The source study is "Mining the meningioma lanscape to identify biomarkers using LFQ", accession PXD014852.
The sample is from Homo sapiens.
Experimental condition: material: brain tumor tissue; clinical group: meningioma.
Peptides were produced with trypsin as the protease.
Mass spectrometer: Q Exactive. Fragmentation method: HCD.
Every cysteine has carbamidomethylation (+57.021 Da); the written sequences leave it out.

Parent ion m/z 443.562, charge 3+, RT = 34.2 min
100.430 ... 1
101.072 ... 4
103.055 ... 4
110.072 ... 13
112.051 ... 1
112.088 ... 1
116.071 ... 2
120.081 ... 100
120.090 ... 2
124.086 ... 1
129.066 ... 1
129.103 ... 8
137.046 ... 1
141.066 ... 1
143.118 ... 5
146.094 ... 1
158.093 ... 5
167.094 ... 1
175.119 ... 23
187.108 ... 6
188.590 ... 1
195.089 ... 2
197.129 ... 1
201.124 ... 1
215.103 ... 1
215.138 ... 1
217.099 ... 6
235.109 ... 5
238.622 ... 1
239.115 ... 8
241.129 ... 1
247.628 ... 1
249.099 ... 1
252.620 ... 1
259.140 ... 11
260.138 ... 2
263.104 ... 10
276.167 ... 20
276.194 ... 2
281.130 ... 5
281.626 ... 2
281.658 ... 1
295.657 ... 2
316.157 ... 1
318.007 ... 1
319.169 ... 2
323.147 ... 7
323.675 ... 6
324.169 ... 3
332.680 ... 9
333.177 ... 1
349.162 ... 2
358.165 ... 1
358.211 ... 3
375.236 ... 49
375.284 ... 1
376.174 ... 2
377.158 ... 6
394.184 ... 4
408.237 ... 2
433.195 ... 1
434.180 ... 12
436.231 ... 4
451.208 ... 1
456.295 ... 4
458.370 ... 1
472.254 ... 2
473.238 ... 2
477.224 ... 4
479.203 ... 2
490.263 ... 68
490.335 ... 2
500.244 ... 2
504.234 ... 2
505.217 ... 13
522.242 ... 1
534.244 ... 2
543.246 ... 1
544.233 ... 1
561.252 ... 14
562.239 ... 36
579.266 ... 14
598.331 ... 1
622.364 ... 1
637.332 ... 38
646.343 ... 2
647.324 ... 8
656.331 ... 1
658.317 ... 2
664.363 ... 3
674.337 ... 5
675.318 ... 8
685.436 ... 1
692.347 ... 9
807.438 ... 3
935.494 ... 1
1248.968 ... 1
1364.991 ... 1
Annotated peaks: 101.072 -> a1, 110.072 -> Imm-H, 112.088 -> Imm-R-NH3, 120.081 -> Imm-F, 129.066 -> int GA, 158.093 -> y1-NH3, 167.094 -> int HG-CO, 175.119 -> y1, 187.108 -> int DV-CO, 188.590 -> b3-H2O 2+, 195.089 -> int HG, 201.124 -> int VT, 215.103 -> int DV, 217.099 -> b4-H2O 2+, 235.109 -> int FD-CO, 239.115 -> b2-H2O, 252.620 -> b5-H2O 2+, 259.140 -> y2-NH3, 263.104 -> int FD, 276.167 -> y2, 281.130 -> b6-H2O 2+, 281.626 -> b6-NH3 2+, 319.169 -> y5 2+, 323.147 -> int QHG, 358.211 -> y3-NH3, 375.236 -> y3, 376.174 -> b3-H2O, 377.158 -> b3-NH3, 394.184 -> b3, 433.195 -> b4-H2O, 434.180 -> b4-NH3, 451.208 -> b4, 472.254 -> y4-H2O, 473.238 -> y4-NH3, 490.263 -> y4, 504.234 -> b5-H2O, 505.217 -> b5-NH3, 522.242 -> b5, 561.252 -> b6-H2O, 562.239 -> b6-NH3, 579.266 -> b6, 637.332 -> y5, 674.337 -> b7-H2O, 675.318 -> b7-NH3, 692.347 -> b7, 807.438 -> y7, 935.494 -> y9
Rank 1: QQHGAGLFDVTR [firm]
PTMs: none
Molecular formula: C57H89N19O18
Theoretical neutral mass: 1327.6633 Da
Share of listed intensity explained: 83%
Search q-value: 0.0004
From protein: Tripeptidyl-peptidase 1 (TPP1, O14773)
Position in protein: 509-520
Organism: Homo sapiens
Neutral mass: 1327.664 Da
Peptide ends: one end was not made by the enzyme
Order taken from the database: Q1-H3